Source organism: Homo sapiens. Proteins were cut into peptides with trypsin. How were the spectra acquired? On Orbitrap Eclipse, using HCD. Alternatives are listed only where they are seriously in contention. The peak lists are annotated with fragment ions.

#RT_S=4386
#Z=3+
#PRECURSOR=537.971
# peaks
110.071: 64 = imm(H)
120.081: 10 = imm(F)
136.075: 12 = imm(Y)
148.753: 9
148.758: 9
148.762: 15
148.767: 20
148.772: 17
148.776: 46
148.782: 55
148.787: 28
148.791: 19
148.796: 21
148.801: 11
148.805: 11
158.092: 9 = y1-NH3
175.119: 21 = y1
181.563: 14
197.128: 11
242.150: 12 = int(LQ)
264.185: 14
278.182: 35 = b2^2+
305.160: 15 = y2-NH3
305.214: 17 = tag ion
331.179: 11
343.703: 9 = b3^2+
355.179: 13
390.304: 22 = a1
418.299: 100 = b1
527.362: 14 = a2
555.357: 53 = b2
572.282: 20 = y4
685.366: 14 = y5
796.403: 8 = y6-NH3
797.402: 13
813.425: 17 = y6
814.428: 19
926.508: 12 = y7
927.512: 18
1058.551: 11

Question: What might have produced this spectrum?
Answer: (tmtpro)-LHMLQISYFR - 99%

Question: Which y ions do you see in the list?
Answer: y1, y4, y5, y6 and y7.

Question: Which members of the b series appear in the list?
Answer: b1, b2 and b3.

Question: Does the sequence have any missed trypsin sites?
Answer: There are none.